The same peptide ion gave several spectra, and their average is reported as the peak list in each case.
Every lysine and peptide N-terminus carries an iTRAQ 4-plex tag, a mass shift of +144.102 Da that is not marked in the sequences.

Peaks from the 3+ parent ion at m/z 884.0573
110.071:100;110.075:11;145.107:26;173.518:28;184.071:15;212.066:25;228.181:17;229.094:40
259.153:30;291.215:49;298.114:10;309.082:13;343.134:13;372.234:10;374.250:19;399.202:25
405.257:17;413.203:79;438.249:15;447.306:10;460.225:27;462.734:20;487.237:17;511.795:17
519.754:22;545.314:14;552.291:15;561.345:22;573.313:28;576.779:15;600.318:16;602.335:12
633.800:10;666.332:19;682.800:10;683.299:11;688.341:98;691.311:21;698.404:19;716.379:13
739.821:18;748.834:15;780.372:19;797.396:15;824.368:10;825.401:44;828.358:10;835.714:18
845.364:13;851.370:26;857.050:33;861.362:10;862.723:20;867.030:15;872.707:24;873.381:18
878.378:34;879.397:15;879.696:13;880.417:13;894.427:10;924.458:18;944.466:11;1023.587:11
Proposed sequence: NSNLDHVNNNDNM[Oxidation]NNNNNM[Oxidation]K
Certainty: almost certain
PTMs: oxidation on M13 and oxidation on M19; Explained intensity: 64%; Backbone bonds with an ion: 16 of 19
Peak annotations:
291.215 y1 +K
438.249 y2 +M[Oxidation]
552.291 y3 +N
666.332 y4 +N
780.372 y5 +N
894.427 y6 +N
259.153 b1 +N
460.225 b3 +SN
573.313 b4 +L
688.341 b5 +D
825.401 b6 +H
413.203 b6++
924.458 b7 +V
462.734 b7++
519.754 b8++ +N
576.779 b9++ +N
633.800 b10++ +N
691.311 b11++ +D
374.250 y2-CH4SO
602.335 y4-CH4SO
716.379 y5-CH4SO
944.466 y7-CH4SO
682.800 b11-NH3++
739.821 b12-NH3++
545.314 a4
797.396 a6
862.723 prec-CH4SO+++
878.378 prec-NH3+++
229.094 internal NN
343.134 internal NNN
110.071 imm H
145.107 whole tag
683.299 b11-NH3++ iso1

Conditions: This one is from Plasmodium falciparum. The spectra were recorded with HCD fragmentation.